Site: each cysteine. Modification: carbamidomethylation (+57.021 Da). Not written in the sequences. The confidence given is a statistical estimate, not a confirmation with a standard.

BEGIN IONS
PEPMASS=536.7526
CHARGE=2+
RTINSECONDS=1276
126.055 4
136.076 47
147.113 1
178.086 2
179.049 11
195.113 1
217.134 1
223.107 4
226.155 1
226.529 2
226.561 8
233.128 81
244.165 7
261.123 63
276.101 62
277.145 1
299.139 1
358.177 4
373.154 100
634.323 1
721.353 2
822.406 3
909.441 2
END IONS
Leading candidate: YSTSGTTMPK - very high
Mods: none
Molecular formula: C45H73N11O17S
Calculated mass: 1071.4907 Da
Protein: Uncharacterized protein (Ferpe_1343, H9UD27)
Organism: Fervidobacterium pennivorans
Neutral mass: 1071.491 Da
Fragment assignments: 147.113: y1 | 244.165: y2 | 634.323: y6 | 721.353: y7 | 822.406: y8 | 909.441: y9 | 226.155: y2-H2O | 358.177: y3-NH3 | 223.107: a2 | 136.076: imm(Y)

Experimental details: The biological source of the sample is Fervidobacterium pennivorans DSM 9078. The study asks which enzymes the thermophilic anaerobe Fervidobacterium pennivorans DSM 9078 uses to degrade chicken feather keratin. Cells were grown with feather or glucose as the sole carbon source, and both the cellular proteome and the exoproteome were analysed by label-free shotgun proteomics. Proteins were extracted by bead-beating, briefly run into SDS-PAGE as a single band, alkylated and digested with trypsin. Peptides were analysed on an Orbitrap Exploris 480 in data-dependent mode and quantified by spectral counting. Recorded for this sample: strain: DSM 9078; genome: CP003260. Protease: trypsin. The experiment used Orbitrap Exploris 480 as its mass spectrometer.